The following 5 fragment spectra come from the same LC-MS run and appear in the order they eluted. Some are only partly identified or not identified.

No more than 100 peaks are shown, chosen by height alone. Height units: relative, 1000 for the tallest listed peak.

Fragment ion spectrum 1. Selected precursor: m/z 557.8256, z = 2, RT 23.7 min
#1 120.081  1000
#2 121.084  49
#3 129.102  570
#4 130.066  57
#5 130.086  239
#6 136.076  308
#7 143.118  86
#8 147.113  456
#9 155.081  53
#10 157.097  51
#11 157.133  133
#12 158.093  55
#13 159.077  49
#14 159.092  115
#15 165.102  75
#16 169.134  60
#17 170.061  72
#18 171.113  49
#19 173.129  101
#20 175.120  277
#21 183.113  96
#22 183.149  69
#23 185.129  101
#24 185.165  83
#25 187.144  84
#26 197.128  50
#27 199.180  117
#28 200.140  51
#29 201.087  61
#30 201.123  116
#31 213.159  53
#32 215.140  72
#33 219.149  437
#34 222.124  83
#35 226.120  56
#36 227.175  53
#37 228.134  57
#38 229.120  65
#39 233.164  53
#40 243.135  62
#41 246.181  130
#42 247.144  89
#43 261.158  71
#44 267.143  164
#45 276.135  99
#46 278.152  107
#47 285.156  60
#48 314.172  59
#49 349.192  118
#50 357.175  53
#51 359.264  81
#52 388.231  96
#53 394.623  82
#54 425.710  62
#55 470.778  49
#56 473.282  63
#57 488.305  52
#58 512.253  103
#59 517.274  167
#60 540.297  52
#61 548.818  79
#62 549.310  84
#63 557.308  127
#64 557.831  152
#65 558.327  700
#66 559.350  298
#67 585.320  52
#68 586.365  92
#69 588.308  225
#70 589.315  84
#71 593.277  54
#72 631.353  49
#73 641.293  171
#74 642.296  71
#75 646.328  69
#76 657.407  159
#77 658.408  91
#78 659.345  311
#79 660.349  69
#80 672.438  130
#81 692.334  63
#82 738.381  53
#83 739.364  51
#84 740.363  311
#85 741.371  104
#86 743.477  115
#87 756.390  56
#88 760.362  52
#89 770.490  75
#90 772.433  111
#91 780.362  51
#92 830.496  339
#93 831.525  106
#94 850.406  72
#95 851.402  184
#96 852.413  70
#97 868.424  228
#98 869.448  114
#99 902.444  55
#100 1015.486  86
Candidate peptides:
1. (+27.99)-KQSALAELVK - 85%
PTMs: formylation on the N-terminus
Theoretical neutral mass: 1113.6394 Da
Intensity explained: 23%
Cleavages seen: 8 of 9
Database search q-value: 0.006
Annotation:
129.10	a1
147.11	y1
830.50	y8
130.09	y1-NH3
267.14	b2-H2O
557.83	prec++
246.18	y2
672.44	y6
743.48	y7
549.31	prec-NH3++
359.26	y3
548.82	prec-H2O++
285.16	b2
314.17	b6++
756.39	b7
738.38	b7-H2O
488.31	y4
739.36	b7-NH3
157.10	b1
470.78	y9-H2O++

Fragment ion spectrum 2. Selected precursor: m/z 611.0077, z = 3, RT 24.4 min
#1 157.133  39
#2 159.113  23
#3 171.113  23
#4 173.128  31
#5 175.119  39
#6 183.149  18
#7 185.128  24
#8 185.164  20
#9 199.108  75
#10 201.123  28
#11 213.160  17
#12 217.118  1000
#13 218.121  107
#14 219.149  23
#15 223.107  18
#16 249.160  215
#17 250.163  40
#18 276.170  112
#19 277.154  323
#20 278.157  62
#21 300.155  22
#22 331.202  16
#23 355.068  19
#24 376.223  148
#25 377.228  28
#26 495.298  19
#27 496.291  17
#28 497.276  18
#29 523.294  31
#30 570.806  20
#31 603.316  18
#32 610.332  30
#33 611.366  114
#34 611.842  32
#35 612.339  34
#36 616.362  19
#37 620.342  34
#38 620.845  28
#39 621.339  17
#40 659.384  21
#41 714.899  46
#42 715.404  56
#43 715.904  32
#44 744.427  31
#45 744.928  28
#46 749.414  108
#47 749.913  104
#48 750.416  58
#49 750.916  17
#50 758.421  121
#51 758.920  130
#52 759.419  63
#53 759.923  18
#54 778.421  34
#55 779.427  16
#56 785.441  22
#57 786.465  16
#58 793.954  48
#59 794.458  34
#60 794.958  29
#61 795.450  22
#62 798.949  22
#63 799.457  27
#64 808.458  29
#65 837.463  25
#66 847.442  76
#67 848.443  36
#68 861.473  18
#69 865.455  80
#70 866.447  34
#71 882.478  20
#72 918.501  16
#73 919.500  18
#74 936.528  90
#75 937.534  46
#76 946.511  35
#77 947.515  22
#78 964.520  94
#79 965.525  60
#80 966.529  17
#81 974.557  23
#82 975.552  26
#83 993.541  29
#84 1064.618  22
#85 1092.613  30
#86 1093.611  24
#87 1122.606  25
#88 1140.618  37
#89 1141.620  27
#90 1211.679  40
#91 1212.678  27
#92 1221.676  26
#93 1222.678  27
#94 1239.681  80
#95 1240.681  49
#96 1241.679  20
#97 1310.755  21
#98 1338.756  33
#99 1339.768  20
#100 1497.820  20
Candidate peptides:
1. YLVFKPLREPGQSVPT - 80%
Annotation:
217.12	y2
277.15	b2
249.16	a2
376.22	b3
758.92	b13++ isotope
758.42	b13++
276.17	int. FK
749.41	b13-H2O++
218.12	y2 isotope
749.91	b13-H2O++ isotope
199.11	y2-H2O
759.42	b13++ 2nd isotope
278.16	b2 isotope
750.42	b13-H2O++ 2nd isotope
715.40	b12++ isotope
714.90	b12++
250.16	a2 isotope
715.90	b12++ 2nd isotope
523.29	b4
377.23	b3 isotope
799.46	b14-H2O++ isotope
798.95	b14-H2O++
1497.82	b13-H2O
185.16	int. LV-CO
495.30	a4
759.92	b13++ 3rd isotope
750.92	b13-H2O++ 3rd isotope
213.16	int. LV
496.29	int. PLRE

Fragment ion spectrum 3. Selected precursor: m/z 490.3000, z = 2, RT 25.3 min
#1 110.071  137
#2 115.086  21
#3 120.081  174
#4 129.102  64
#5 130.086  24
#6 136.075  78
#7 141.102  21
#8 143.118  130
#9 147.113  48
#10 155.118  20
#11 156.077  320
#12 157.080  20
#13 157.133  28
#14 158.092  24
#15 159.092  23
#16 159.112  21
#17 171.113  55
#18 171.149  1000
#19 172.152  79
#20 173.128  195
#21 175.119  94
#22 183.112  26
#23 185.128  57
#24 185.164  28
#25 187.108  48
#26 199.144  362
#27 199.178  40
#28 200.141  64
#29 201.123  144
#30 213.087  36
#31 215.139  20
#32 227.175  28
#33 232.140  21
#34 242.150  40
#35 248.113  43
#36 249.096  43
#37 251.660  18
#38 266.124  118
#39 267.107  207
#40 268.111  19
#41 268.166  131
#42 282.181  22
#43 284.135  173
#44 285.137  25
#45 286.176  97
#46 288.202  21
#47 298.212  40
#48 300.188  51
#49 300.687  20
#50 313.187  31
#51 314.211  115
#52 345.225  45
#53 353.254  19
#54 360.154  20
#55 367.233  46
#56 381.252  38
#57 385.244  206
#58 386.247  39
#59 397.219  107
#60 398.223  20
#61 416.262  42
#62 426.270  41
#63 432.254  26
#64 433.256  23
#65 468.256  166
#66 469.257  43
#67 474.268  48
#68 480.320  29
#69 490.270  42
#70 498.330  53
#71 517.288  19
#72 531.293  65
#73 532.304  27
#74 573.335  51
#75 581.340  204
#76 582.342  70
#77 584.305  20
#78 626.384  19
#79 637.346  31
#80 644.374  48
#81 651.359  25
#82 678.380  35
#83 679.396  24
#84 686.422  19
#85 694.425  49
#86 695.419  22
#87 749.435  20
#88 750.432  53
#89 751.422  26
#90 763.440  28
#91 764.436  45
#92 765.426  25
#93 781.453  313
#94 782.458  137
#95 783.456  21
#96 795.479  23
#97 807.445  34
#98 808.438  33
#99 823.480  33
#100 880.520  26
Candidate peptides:
1. VVSILAIQH - 99%
PTMs: none
Theoretical neutral mass: 978.5862 Da
Intensity explained: 68%
Cleavages seen: 8 of 8
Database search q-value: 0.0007
Annotation:
171.15	a2
199.14	b2
156.08	y1
781.45	y7
267.11	y2-NH3
385.24	int. SILA
581.34	y5
173.13	int. SI-CO
284.14	y2
468.26	y4
201.12	int. SI
110.07	imm. H
782.46	y7 isotope
268.17	b3-H2O
266.12	y2-H2O
397.22	y3
286.18	b3
172.15	a2 isotope
582.34	y5 isotope
185.13	int. LA
694.43	y6
187.11	int. VS
764.44	y7-NH3
469.26	y4 isotope
426.27	int. LAIQ
242.15	int. IQ
298.21	int. ILA
386.25	int. SILA isotope
381.25	b4-H2O
313.19	int. AIQ
763.44	y7-H2O
157.13	int. LA-CO
227.18	int. IL
432.25	y8-NH3++
880.52	y8
183.11	int. SI-H2O
285.14	y2 isotope
159.11	int. VS-CO
783.46	y7 2nd isotope
398.22	y3 isotope
157.08	y1 isotope
268.11	y2-NH3 isotope

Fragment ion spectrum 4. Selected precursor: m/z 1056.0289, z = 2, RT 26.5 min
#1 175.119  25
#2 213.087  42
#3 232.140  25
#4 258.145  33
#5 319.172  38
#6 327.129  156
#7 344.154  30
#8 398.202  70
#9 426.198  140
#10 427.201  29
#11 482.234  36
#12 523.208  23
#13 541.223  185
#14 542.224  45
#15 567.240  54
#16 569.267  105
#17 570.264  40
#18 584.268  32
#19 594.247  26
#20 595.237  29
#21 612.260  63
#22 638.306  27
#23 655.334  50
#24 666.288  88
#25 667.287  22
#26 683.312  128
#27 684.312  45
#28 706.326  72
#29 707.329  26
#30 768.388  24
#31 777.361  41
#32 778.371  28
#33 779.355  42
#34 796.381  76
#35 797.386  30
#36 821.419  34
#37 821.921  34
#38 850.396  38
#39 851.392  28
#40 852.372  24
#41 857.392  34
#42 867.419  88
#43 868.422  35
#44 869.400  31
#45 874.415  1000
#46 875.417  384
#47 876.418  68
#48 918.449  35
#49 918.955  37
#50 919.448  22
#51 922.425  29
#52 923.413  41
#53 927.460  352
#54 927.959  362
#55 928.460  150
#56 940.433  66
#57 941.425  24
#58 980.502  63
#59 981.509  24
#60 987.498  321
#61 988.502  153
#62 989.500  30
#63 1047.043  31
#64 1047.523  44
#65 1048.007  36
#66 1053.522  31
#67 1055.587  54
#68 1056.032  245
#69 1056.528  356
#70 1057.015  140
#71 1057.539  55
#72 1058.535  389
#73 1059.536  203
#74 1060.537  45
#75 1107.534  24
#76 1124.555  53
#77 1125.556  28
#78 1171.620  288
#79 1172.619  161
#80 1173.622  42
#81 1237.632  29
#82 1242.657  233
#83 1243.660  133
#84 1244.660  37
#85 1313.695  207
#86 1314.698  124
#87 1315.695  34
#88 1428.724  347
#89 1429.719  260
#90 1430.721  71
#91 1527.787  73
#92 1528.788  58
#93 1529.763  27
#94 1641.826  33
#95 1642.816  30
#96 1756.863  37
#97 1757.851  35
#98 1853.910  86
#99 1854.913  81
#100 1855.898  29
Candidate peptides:
1. SGIPDNVDAALALPAHSYSGR - 99%
PTMs: none
Theoretical neutral mass: 2110.0443 Da
Intensity explained: 85%
Cleavages seen: 18 of 20
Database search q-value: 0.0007
Annotation:
874.42	y8
1058.54	y10
875.42	y8 isotope
927.96	y18++ isotope
1056.53	prec++ isotope
927.46	y18++
1428.72	y14
987.50	y9
1171.62	y11
1429.72	y14 isotope
1056.03	prec++
1242.66	y12
1313.70	y13
1059.54	y10 isotope
541.22	int. PDNVD
1172.62	y11 isotope
327.13	int. PDN
988.50	y9 isotope
928.46	y18++ 2nd isotope
426.20	int. PDNV
1243.66	y12 isotope
1314.70	y13 isotope
569.27	y5
1853.91	y18
1854.91	y18 isotope
1527.79	y15
706.33	y6
1430.72	y14 2nd isotope
876.42	y8 2nd isotope
940.43	b10
612.26	int. PDNVDA
1528.79	y15 isotope
567.24	b6-NH3
1124.56	b12
1060.54	y10 2nd isotope
542.22	int. PDNVD isotope
1047.52	prec-NH3++
1173.62	y11 2nd isotope
213.09	int. PD
923.41	b10-NH3
777.36	y7
319.17	y3
1244.66	y12 2nd isotope
1756.86	y17
918.96	y18-H2O++ isotope
482.23	y4
918.45	y18-H2O++
1315.70	y13 2nd isotope
821.42	y16++
857.39	y8-NH3
821.92	y16++ isotope
1641.83	y16
258.15	b3
584.27	b6
1053.52	b11
869.40	b9
989.50	y9 2nd isotope
1642.82	y16 isotope
1237.63	b13
427.20	int. PDNV isotope
922.43	b10-H2O
1125.56	b12 isotope
778.37	y7 isotope
707.33	y6 isotope
232.14	y2
175.12	y1
1107.53	b12-NH3
852.37	b9-NH3

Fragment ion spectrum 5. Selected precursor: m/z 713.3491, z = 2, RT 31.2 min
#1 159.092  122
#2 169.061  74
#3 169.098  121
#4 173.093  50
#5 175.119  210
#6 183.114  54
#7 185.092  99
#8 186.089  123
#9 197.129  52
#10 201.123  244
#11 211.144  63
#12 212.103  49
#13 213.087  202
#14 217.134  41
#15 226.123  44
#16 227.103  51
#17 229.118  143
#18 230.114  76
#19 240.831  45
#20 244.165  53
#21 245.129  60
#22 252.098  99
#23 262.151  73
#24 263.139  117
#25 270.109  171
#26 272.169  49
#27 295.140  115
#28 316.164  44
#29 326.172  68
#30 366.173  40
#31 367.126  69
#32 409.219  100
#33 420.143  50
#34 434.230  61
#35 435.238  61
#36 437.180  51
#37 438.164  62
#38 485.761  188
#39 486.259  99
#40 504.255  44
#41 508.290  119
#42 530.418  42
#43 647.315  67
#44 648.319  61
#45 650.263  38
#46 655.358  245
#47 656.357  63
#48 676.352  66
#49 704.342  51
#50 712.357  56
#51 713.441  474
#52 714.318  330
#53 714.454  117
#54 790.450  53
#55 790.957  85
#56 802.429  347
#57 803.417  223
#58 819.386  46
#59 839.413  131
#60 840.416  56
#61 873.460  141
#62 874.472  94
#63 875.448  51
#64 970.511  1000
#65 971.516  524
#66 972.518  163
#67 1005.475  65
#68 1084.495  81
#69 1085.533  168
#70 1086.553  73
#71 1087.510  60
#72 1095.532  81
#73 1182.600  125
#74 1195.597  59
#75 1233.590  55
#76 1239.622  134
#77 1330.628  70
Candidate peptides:
1. ANGPDPAFFVFSR selected as M+1 - 99%
PTMs: none
Theoretical neutral mass: 1423.6884 Da
Intensity explained: 52%
Cleavages seen: 11 of 12
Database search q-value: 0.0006
Annotation:
970.51	y8
971.52	y8 isotope
802.43	y6
655.36	y5
175.12	y1
213.09	int. PD
485.76	y8++
270.11	int. GPD
1085.53	y9
972.52	y8 2nd isotope
873.46	y7
1239.62	y11
1182.60	y10
186.09	b2
169.10	int. PA
508.29	y4
409.22	y3
486.26	y8++ isotope
185.09	int. PD-CO
169.06	b2-NH3
262.15	y2
656.36	y5 isotope
438.16	b5-NH3
245.13	y2-NH3
704.34	prec-NH3++
437.18	b5-H2O
316.16	int. PAF

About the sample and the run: enzyme=trypsin. Peptides were fragmented with HCD and the spectra were recorded on Orbitrap Exploris 240.